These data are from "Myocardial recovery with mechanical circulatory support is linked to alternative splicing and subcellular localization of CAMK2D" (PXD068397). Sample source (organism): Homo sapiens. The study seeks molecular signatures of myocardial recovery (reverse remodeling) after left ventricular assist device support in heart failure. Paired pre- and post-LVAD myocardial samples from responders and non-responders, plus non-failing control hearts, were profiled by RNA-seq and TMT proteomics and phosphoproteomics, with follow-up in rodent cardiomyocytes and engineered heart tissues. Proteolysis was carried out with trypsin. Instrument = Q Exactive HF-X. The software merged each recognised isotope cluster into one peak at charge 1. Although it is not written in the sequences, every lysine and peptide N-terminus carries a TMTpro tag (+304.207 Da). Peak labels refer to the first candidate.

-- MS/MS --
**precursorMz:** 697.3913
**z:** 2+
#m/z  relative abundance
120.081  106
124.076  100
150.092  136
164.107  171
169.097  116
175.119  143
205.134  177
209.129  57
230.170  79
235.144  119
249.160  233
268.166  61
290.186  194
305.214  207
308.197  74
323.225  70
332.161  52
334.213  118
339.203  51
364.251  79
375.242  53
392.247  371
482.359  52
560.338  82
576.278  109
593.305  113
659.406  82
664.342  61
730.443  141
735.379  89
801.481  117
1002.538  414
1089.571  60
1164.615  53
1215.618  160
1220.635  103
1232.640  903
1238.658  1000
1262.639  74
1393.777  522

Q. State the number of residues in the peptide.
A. Length: 11 residues.

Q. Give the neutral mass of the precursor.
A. 1392.768 Da, from (m/z − 1.00728) × 2.

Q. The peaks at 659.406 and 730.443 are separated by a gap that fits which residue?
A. The step is 71.037; alanine (A) has residue mass 71.037 and matches it.

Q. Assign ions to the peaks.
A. y1 175.119 | int PAV 268.166 | tag ion 305.214 | int PAY 332.161 | int PAVA 339.203 | a1 364.251 | b1 392.247 | b3 560.338 | y5-17 576.278 | y5 593.305 | b4 659.406 | y6 664.342 | b5 730.443 | y7 735.379 | b6 801.481 | y10 1002.538 | precursor 1393.777

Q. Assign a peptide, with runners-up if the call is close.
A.
1. SPAVAAPAYSR	0.99

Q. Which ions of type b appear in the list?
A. b1, b3, b4, b5 and b6.